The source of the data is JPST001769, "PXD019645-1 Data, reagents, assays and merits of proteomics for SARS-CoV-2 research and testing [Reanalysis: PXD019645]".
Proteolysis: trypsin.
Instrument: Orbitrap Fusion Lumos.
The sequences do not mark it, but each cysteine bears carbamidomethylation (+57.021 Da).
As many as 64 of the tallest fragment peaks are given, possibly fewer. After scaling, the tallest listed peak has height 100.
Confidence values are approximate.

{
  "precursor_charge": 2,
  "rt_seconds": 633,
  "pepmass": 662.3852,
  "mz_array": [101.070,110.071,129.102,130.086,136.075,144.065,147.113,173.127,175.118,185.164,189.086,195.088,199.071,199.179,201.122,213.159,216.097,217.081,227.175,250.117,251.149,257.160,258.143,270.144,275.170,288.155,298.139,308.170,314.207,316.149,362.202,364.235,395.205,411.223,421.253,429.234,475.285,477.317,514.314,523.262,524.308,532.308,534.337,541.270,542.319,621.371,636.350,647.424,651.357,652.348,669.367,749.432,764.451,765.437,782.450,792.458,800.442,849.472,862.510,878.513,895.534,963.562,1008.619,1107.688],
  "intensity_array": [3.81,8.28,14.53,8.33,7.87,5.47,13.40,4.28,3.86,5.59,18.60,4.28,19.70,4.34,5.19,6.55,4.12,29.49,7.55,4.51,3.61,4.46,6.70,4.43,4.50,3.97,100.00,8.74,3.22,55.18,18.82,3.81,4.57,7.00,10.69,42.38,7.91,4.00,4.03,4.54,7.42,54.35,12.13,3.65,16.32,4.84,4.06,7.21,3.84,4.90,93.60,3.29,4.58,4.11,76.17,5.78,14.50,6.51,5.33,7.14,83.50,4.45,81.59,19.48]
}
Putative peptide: DTVLLLHGLSQK (99%)
Mods: none; Calculated mass: 1322.7558 Da; Mass error: +0.0 ppm; Intensity explained: 89%; Bonds covered: 10 of 11; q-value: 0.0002; Neutral mass: 1322.756 Da
Matched peaks:
101.070	imm. Q
110.071	imm. H
129.102	y1-H2O
130.086	y1-NH3
147.113	y1
173.127	TV-CO internal
185.164	VL-CO internal
189.086	a2
195.088	HG internal
199.071	b2-H2O
199.179	LL-CO internal
201.122	TV internal
213.159	VL internal
216.097	SQ internal
217.081	b2
227.175	LL internal
251.149	LH internal
257.160	y2-H2O
258.143	y2-NH3
275.170	y2
288.155	a3
298.139	b3-H2O
308.170	LHG internal
314.207	TVL internal
316.149	b3
362.202	y3
364.235	LLH internal
395.205	HGLS internal
411.223	b4-H2O
421.253	LLHG internal
429.234	b4
475.285	y4
477.317	LLLH internal
524.308	b5-H2O
532.308	y5
542.319	b5
651.357	y6-H2O
669.367	y6
782.450	y7
792.458	b7
878.513	y8-NH3
895.534	y8
1008.619	y9
1107.688	y10